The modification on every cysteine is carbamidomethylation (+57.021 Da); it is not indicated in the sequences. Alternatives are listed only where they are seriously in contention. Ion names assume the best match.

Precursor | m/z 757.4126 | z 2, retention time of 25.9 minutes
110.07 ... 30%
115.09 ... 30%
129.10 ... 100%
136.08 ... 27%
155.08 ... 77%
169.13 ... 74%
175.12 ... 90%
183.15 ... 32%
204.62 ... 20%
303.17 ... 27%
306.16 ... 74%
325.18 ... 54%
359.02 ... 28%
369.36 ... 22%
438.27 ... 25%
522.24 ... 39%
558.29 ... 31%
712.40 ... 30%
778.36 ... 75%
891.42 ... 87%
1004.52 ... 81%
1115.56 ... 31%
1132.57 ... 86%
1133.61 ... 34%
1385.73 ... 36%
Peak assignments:
| m/z | ion |
|---|---|
| 155.08 | internal GP |
| 175.12 | y1 |
| 306.16 | y2 |
| 325.18 | internal PVQ |
| 522.24 | y4 |
| 778.36 | y6 |
| 891.42 | y7 |
| 1004.52 | y8 |
| 1115.56 | y9-NH3 |
| 1132.57 | y9 |
| 1385.73 | y12 |
Best candidate: KGPVQLIQQSEMR
Match probability: 99%
Modified residues: none
Molecular formula: C64H112N20O20S
Explained intensity: 59%
Bonds covered: 8 of 12
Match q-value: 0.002
From protein: BTB/POZ domain-containing protein KCTD16 (Kctd16, Q5DTY9)
Location: 347-359
Precursor neutral mass: 1512.811 Da

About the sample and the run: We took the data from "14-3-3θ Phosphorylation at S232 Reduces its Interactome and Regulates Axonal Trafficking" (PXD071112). This one is from Mus musculus. Proteins were digested with trypsin. MS/MS on LTQ Orbitrap Velos, fragmentation by HCD.